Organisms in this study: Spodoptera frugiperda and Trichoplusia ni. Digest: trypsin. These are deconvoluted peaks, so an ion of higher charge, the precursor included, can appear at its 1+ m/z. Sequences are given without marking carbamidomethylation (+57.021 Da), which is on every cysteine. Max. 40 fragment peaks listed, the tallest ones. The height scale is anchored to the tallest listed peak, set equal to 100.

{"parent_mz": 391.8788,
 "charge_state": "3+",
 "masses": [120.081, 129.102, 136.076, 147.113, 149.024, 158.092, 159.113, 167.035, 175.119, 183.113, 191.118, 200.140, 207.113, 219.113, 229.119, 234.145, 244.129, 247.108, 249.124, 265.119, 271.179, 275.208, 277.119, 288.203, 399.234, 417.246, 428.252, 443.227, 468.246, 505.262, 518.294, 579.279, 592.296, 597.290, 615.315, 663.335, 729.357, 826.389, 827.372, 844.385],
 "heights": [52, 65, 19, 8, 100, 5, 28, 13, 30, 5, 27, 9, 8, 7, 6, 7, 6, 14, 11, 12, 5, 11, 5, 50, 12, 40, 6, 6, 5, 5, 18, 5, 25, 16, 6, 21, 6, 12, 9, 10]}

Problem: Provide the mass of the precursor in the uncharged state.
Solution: 1172.615 Da, the result of (m/z minus 1.00728) times 3.

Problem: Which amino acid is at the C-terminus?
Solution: Arginine, i.e. R.

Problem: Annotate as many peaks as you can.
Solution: 175.119: y1 +R; 288.203: y2 +L; 417.246: y3 +E; 518.294: y4 +T; 200.140: b2 +AK; 428.252: b4 +LD; 158.092: y1-NH3; 271.179: y2-NH3; 399.234: y3-H2O; 615.315: y5-NH3; 729.357: y6-NH3; 844.385: y7-NH3; 183.113: b2-NH3

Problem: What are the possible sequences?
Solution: AKLDNNTELR - 0.98

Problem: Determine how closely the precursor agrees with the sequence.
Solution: Since the calculated m/z is 391.8789, the error works out to -0.3 ppm.

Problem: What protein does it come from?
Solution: Isocitrate dehydrogenase [NADP] (LOC113504438, A0A7E5WQ99, Trichoplusia ni), residues 377 to 386.

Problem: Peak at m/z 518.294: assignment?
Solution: m/z: 518.294 | Ion: y4 | Description: the last 4 residues (TELR), charge 1+